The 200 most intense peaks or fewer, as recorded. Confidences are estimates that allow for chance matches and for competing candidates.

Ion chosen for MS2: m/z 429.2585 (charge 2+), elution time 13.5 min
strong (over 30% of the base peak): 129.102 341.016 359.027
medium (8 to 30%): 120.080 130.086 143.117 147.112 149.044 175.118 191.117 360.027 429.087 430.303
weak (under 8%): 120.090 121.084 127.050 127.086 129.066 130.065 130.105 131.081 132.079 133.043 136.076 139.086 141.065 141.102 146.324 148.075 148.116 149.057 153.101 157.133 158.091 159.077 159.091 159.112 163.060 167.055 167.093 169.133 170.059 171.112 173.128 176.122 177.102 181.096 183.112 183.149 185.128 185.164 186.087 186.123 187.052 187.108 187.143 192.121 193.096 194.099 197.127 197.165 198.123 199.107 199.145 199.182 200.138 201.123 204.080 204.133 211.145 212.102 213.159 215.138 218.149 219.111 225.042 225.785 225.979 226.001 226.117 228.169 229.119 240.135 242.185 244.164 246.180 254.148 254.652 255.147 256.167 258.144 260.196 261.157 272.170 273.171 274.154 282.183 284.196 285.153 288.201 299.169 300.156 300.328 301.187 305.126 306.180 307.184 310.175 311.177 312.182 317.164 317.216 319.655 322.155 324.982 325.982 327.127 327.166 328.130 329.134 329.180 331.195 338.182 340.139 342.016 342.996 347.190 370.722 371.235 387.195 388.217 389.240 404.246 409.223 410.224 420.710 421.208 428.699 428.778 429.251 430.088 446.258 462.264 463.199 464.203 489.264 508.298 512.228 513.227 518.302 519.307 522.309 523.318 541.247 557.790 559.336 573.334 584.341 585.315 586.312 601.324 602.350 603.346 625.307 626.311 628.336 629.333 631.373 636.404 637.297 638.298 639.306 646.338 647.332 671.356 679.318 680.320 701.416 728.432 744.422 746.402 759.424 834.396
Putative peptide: IGQIVEAK, 0.90
Mods: none | Elemental formula: C38H68N10O12 | Precursor error: +0.7 ppm | Explained intensity: 14% | Residues whose order the peaks leave open: none
Annotated peaks: 147.112 [y1]; 218.149 [y2]; 347.190 [y3]; 446.258 [y4]; 559.336 [y5]; 744.422 [y7]; 171.112 [b2]; 299.169 [b3]; 129.102 [y1-H2O]; 130.086 [y1-NH3]; 200.138 [y2-H2O]; 201.123 [y2-NH3]; 329.180 [y3-H2O]; 153.101 [b2-H2O]; 143.117 [a2]; 130.105 [y1-H2O isotope]; 148.116 [y1 isotope]

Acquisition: The biological material was derived from Arabidopsis thaliana. The study looks for proteins that interact with QQS during Arabidopsis pollen development. Anther proteins from wild type and from plants overexpressing tagged QQS (35S:QQS-Flag or 35S:QQS-GFP) at flower stages 12-15 were immunoprecipitated with anti-Flag or GFP-Trap beads and analysed by mass spectrometry. Sample conditions: material: anthers; time: flower stage 12-15; extract: immunoprecipitate. Protein cleavage by trypsin. For these measurements the instrument was LTQ and fragmentation was done by HCD.